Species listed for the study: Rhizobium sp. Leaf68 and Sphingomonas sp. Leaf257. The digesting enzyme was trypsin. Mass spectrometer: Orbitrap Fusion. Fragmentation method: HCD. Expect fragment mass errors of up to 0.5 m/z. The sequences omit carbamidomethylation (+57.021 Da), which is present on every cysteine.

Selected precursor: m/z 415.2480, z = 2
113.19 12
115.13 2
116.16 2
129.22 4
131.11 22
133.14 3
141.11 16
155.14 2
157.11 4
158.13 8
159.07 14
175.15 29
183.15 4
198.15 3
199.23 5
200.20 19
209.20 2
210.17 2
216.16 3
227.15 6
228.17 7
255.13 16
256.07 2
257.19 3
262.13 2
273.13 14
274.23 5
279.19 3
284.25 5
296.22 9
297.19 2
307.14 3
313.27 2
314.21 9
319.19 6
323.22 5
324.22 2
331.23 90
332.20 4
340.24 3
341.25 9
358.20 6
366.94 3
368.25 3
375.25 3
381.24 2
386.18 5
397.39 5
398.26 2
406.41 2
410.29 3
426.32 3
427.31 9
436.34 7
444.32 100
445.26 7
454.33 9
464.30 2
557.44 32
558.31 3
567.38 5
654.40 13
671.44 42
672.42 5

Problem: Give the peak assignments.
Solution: y1 +R at 175.15, y2 +V at 274.23, y3 +G at 331.23, y4 +L at 444.32, y5 +L at 557.44, y6 +N at 671.44, b2 +GT at 159.07, b3 +N at 273.13, b4 +L at 386.18, y1-18 at 157.11, y1-17 at 158.13, y2-17 at 257.19, y3-17 at 314.21, y4-18 at 426.32, y4-17 at 427.31, y6-17 at 654.40, b2-18 at 141.11, b3-18 at 255.13, b4-18 at 368.25, a2 at 131.11, a4 at 358.20, y4+i at 445.26, y5+i at 558.31, y6+i at 672.42

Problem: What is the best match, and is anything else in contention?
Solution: GTNLLGVR
Certainty: very high

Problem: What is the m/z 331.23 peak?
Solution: The peak at m/z 331.23 is the ion y3, which here means the last 3 residues (GVR), charge 1+.

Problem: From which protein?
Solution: Aconitate hydratase (acnA, A0A7Y7QSP6, Sphingomonas sanguinis), residues 788 to 795; number of other genes with the same peptide: 5.

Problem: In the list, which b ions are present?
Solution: b2, b3 and b4.

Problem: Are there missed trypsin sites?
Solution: No, none.